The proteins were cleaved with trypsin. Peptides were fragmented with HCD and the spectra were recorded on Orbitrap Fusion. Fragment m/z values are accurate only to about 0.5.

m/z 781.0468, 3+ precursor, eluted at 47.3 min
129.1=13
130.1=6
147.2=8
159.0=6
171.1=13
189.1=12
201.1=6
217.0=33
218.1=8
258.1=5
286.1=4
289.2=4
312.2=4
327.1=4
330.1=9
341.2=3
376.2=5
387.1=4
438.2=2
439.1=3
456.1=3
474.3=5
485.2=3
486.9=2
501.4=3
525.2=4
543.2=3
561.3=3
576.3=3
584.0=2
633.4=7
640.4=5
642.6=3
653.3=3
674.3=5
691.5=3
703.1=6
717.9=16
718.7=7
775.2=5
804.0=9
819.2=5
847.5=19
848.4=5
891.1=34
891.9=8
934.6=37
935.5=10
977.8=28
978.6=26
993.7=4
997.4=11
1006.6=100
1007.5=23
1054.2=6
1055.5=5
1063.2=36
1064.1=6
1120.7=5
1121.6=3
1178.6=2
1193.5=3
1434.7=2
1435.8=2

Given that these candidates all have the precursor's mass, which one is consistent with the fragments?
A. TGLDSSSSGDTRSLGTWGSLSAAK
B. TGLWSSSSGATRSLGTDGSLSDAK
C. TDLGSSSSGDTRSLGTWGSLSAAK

Answer: C, TDLGSSSSGDTRSLGTWGSLSAAK.

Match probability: 0.99
What each peak is:
129.1,y1-H2O
147.2,y1
159.0,W immonium
189.1,a2
201.1,y2-NH3
217.0,b2
289.2,y3
312.2,b3-H2O
330.1,b3
376.2,y4
387.1,b4
456.1,b5-H2O
474.3,b5
543.2,b6-H2O
561.3,b6
576.3,y6
633.4,y7
717.9,y14²⁺
804.0,y16²⁺
847.5,y17²⁺
891.1,y18²⁺
934.6,y19²⁺
977.8,y20²⁺
997.4,y21-H2O²⁺
1006.6,y21²⁺
1063.2,y22²⁺
1120.7,y23²⁺
1434.7,y14
1435.8,y14 M+1